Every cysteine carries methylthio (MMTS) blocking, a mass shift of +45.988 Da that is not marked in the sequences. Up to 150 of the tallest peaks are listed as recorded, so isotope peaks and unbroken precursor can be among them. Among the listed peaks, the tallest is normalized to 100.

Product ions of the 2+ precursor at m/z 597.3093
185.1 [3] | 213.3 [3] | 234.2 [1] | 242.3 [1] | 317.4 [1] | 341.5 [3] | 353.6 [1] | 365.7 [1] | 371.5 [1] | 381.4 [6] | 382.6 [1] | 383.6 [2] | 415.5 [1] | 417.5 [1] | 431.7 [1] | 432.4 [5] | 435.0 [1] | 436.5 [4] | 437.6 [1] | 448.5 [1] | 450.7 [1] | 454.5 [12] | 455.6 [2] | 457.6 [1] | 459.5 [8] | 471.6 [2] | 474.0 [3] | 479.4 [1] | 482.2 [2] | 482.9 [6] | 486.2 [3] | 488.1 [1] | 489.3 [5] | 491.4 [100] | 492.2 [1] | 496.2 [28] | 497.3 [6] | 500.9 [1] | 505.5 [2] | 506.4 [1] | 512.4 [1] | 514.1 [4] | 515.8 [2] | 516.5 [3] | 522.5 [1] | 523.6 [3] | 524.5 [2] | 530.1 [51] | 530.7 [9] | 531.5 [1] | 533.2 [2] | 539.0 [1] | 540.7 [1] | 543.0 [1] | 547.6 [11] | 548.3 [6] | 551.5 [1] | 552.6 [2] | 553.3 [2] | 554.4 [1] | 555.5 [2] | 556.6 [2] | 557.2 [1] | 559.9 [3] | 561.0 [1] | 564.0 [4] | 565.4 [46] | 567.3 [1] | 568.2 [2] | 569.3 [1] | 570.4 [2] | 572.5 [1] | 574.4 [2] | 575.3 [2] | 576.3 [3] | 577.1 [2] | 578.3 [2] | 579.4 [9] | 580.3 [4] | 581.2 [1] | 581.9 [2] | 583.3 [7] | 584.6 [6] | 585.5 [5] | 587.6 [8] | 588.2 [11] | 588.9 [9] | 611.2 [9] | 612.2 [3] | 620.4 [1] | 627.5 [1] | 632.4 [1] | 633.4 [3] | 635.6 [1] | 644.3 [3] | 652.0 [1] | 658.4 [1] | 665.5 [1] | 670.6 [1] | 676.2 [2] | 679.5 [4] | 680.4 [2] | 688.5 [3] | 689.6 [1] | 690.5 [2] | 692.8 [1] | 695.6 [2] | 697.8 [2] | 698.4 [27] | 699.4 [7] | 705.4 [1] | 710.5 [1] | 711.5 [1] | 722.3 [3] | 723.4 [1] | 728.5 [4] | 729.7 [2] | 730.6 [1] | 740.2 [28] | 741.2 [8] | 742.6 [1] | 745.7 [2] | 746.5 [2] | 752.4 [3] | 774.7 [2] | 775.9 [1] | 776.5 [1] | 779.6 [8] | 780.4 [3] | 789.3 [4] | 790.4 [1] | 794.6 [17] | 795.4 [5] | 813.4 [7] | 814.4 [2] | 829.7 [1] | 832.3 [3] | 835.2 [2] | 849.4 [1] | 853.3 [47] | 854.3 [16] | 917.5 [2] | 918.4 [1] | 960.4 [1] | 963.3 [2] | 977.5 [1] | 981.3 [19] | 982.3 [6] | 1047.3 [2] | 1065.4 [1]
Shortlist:
- VIKLEDDM(ox)SK: 0.99
Modifications: oxidation on M8; Elemental formula: C50H88N12O19S; Intensity explained: 53%; Source protein: Protein disulfide-isomerase (BEMITA_LOCUS9406, A0A9P0AFJ2); Organism: Bemisia tabaci; Observed mass: 1192.604 Da; Residues whose order the peaks leave open: M8-K10
Identified fragments: [(185.1, "a2"), (454.5, "b4"), (455.6, "b4 isotope"), (491.4, "y8++"), (496.2, "y4"), (497.3, "y4 isotope"), (547.6, "y9++"), (565.4, "b5-H2O"), (583.3, "b5"), (588.2, "precursor-H2O++"), (611.2, "y5"), (612.2, "y5 isotope"), (698.4, "b6"), (699.4, "b6 isotope"), (740.2, "y6"), (741.2, "y6 isotope"), (813.4, "b7"), (814.4, "b7 isotope"), (853.3, "y7"), (854.3, "y7 isotope"), (981.3, "y8"), (982.3, "y8 isotope")]

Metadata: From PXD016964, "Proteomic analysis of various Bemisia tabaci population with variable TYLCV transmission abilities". Derived from Bemisia tabaci. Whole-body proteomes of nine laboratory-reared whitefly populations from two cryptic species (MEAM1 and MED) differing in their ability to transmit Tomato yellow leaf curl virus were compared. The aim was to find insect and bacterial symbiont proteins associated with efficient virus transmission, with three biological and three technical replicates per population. Recorded for this sample: material: whole adult insects; medium: cotton seedlings. The proteins underwent trypsin digestion. The mass spectrometer was LTQ Orbitrap Velos. Fragment tolerance: 0.5 m/z.